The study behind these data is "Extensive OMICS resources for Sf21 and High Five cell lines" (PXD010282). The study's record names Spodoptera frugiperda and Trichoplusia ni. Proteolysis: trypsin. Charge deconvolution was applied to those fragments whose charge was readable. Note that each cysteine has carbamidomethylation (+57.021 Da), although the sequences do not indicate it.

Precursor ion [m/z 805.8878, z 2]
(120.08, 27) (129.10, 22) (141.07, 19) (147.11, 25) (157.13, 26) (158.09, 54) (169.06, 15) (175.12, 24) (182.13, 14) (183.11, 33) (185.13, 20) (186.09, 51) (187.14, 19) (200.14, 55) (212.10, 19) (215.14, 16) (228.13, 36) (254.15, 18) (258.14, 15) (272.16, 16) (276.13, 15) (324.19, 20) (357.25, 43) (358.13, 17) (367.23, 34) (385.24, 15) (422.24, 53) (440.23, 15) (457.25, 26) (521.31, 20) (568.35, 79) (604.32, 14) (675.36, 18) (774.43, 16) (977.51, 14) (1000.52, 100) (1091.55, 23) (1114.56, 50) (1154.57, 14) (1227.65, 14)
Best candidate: NADGVEEDFLVFQK, probability 90%
Elemental formula: C72H107N17O25 | Precursor error: -0.8 ppm | Explained intensity: 28% | Backbone bonds with an ion: 6 of 13 | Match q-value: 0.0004 | Observed mass: 1609.761 Da | Residues whose order the peaks leave open: N1-A2, D3-G4, E6-L10, F12-Q13
Fragment assignments: 120.08 immonium F, 129.10 y1-18, 147.11 y1, 158.09 a2, 169.06 b2-17, 186.09 b2, 258.14 y2-17, 358.13 b4, 422.24 y3, 521.31 y4, 1154.57 y9